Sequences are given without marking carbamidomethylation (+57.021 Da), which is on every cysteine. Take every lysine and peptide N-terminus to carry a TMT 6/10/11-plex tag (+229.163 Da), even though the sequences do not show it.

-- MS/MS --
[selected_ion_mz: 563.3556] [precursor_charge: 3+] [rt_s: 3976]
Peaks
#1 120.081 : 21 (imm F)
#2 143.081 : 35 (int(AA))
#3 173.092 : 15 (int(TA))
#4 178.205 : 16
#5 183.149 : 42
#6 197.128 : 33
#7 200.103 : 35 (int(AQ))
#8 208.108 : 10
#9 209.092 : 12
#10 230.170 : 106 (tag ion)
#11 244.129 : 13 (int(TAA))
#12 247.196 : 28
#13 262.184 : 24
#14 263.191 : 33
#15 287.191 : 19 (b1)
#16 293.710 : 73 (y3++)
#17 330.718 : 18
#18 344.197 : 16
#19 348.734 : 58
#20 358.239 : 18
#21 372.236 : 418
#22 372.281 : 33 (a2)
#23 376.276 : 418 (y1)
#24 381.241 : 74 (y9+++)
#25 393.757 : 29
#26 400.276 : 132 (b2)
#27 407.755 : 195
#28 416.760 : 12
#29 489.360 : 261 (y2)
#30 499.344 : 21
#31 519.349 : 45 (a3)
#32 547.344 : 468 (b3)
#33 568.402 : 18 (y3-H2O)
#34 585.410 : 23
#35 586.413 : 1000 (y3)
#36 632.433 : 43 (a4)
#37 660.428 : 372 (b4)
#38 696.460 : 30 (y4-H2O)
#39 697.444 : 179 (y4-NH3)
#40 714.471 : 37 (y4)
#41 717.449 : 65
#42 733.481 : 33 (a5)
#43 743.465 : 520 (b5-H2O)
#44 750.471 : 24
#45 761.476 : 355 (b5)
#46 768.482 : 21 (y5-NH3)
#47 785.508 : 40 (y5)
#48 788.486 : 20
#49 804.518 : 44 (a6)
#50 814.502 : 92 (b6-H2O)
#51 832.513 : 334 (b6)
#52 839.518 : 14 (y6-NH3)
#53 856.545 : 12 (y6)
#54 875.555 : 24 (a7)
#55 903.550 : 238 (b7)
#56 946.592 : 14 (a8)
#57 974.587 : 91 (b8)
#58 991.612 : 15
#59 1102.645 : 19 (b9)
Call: GLFLTAAAQPLK (0.99)
PTMs: only the fixed ones
Theoretical neutral mass: 1687.0438 Da
Error: +0.7 ppm
Share of listed intensity explained: 82%
Bond coverage: 11 of 11
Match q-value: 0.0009
Protein: Triokinase/FMN cyclase (Tkfc, Q8VC30)
Residues: 452-463
Organism: Mus musculus
Order not shown by the fragments: none

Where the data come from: Source species: Mus musculus. The digesting enzyme was trypsin. Setup: Orbitrap Fusion Lumos, HCD.